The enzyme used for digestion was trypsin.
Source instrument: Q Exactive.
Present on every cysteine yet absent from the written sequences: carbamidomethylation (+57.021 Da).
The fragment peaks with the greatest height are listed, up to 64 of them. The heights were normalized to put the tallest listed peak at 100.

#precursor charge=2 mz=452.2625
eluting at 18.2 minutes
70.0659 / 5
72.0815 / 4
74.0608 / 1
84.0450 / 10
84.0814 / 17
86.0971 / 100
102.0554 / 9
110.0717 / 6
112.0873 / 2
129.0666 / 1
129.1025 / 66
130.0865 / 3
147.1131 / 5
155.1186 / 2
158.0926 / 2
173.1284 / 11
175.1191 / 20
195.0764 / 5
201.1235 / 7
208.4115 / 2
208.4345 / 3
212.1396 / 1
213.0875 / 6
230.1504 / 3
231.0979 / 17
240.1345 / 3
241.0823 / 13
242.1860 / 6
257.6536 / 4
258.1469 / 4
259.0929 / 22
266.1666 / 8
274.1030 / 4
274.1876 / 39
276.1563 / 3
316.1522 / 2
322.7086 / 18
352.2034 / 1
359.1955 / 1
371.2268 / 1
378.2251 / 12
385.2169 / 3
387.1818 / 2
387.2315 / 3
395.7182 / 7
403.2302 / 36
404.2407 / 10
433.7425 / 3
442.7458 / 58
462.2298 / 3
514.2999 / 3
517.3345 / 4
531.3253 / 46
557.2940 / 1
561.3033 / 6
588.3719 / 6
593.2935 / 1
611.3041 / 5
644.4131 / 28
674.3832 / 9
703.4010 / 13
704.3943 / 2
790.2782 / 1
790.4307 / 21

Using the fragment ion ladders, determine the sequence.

The uncharged mass of the precursor at m/z 452.2625 (2+) is 902.510 Da.

Reading from the C-terminal end, the y series starts at water plus a proton (19.018):
y1 147.1131: +128.0953 = K
y2 276.1563: +129.0432 = E
y4 517.3345: +241.1782 = tentatively K + L/I, order unknown
y5 588.3719: +71.0374 = A
y6 703.4010: +115.0291 = D
y7 790.4307: +87.0297 = S
Delta mass, final y ion to intact peptide (MH+): 113.09 = L/I

b series, N-terminal residue first, counted from a proton (1.007):
b2 201.1235: +200.1162 = tentatively L/I + S, or T + V, order unknown
b3 316.1522: +115.0287 = D

These singly charged ions give only part of the sequence: LSDA<gap 241.1782>EK. L is written for L/I.

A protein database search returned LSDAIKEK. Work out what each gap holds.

IK weighs 241.179, for the gap of 241.1782.
The whole peptide comes to 902.507 Da, against 902.510 measured.

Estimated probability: 99%
Peaks accounted for: 84.0450 -> Imm-E-H2O; 84.0814 -> Imm-K-NH3; 86.0971 -> Imm-L/I; 102.0554 -> Imm-E; 129.1025 -> y1-H2O; 130.0865 -> y1-NH3; 147.1131 -> y1; 173.1284 -> a2; 201.1235 -> b2; 258.1469 -> y2-H2O; 274.1030 -> SDA internal; 276.1563 -> y2; 316.1522 -> b3; 352.2034 -> y6++; 371.2268 -> IKE internal; 395.7182 -> y7++; 517.3345 -> y4; 588.3719 -> y5; 703.4010 -> y6; 790.4307 -> y7